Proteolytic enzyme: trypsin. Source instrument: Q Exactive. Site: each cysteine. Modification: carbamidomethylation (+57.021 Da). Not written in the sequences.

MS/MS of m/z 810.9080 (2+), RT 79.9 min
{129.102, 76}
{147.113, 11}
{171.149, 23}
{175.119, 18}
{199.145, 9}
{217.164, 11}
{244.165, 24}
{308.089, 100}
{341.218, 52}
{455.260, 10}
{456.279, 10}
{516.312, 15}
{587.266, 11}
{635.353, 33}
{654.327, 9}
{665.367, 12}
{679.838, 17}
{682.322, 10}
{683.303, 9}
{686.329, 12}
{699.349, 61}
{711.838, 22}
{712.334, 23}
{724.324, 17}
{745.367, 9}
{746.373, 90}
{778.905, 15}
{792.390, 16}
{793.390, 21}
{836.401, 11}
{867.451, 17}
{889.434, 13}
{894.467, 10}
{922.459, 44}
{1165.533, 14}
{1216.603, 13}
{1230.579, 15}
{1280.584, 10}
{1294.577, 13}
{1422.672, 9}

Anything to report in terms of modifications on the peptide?
Yes, it bears oxidation on M10.

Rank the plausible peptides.
  VVKEDDVHPM[Oxidation]NPPK (prob. 99%)

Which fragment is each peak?
129.102  y1-H2O
147.113  y1
171.149  a2
199.145  b2
244.165  y2
341.218  y3
455.260  y4
456.279  b4
635.353  y6-CH4SO
679.838  y12-CH4SO(2+)
682.322  y6-NH3
686.329  b6
699.349  y6
711.838  y12(2+)
712.334  y12(2+) 13C
778.905  precursor-CH4SO(2+)
836.401  y7
894.467  a8
922.459  b8
1165.533  y10
1230.579  y11-CH4SO
1280.584  b11
1294.577  y11
1422.672  y12

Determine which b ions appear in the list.
b2, b4, b6, b8 and b11.

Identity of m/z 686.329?
That's b6 at m/z 686.329, in other words the first 6 residues (VVKEDD), charge 1+.